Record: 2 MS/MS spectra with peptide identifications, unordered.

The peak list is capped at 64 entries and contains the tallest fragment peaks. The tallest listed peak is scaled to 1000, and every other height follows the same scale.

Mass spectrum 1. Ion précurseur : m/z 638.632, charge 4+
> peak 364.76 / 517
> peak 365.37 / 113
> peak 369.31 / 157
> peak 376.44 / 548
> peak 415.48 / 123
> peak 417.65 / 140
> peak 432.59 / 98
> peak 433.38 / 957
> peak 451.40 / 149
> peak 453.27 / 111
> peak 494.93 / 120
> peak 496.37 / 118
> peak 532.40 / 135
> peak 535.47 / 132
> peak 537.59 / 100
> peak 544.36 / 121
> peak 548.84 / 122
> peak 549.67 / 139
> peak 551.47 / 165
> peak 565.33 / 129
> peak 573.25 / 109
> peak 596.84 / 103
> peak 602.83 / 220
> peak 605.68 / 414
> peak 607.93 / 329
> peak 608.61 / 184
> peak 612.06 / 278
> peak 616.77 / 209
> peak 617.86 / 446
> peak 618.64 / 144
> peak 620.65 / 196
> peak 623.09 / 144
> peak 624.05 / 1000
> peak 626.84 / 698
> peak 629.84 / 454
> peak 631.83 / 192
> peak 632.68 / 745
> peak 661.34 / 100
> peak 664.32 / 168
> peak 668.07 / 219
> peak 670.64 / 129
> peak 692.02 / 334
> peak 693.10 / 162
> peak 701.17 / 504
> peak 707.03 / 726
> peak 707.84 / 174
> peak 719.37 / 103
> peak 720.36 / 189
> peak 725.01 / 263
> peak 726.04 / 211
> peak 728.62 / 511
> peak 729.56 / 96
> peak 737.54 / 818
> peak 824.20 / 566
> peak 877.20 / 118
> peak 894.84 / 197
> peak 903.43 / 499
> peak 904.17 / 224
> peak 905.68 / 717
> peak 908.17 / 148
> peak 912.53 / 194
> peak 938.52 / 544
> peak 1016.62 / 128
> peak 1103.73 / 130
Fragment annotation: 376.44 y1, 433.38 y2, 532.40 y3, 608.61 b4, 725.01 y13^2+, 728.62 y5, 729.56 y5 13C, 737.54 b5, 824.20 y15^2+, 877.20 b16^2+, 905.68 b7, 908.17 y17^2+, 912.53 b17^2+, 1103.73 b9
Rank 1: (tmt)-APPIEPAPTPIAAPVTAPVVGK(tmt)
P(correct): 0.99
Alternative assignments: none found
Mods: a TMT 6/10/11-plex tag on the N-terminus and a TMT 6/10/11-plex tag on K22

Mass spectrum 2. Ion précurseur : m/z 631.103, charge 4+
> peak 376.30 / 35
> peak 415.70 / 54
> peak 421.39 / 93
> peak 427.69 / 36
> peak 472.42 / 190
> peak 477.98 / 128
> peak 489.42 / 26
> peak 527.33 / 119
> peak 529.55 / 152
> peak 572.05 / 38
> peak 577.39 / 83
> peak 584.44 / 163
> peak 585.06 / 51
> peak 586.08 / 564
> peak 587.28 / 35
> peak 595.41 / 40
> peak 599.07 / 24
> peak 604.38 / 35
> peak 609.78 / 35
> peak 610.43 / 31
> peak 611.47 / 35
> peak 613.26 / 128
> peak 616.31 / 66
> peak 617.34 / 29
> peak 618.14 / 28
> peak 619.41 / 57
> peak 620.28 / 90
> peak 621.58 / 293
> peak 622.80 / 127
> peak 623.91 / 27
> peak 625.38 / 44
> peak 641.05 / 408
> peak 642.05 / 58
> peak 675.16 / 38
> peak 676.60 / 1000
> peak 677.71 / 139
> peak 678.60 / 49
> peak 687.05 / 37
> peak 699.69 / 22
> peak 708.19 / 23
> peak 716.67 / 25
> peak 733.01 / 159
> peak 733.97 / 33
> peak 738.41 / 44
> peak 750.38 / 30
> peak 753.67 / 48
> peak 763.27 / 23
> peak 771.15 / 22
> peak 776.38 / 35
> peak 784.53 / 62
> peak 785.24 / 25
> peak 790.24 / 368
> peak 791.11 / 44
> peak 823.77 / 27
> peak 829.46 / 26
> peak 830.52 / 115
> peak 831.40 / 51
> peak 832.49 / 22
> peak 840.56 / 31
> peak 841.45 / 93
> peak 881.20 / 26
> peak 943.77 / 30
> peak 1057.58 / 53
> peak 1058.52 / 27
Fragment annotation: 376.30 y1, 421.39 y5^2+, 472.42 b6^2+, 477.98 y6^2+, 527.33 y7^2+ or y12^3+, 529.55 b7^2+, 584.44 y8^2+, 586.08 b8^2+, 621.58 b9^2+, 641.05 y9^2+, 676.60 y10^2+, 733.01 y11^2+, 790.24 y12^2+, 830.52 b5, 831.40 b5 13C, 841.45 y5, 1057.58 b7, 1058.52 b7 13C
Rank 1: (tmt)-DLEENLNIAINVIEAHQK(tmt)
P(correct): 0.99
Alternative assignments: none found
Mods: a TMT 6/10/11-plex tag on the N-terminus and a TMT 6/10/11-plex tag on K18

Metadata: The analysed material came from Mus musculus. Whole hearts lysed in SDS buffer, reduced/alkylated, methanol/chloroform precipitated, Lys-C/trypsin digested, TMT 10-plex labelled, basic reversed-phase fractionated into 24 fractions, LC-MS/MS on Orbitrap Fusion. Recorded for this sample: strain: Diversity Outbred; material: heart; mixed in run: 10 mice of ages 6, 12 and 18 months, both sexes. Proteins were proteolysed with trypsin. How were the spectra acquired? On Orbitrap Fusion, using CID. Low-resolution MS/MS; allow 0.5 m/z on fragment masses.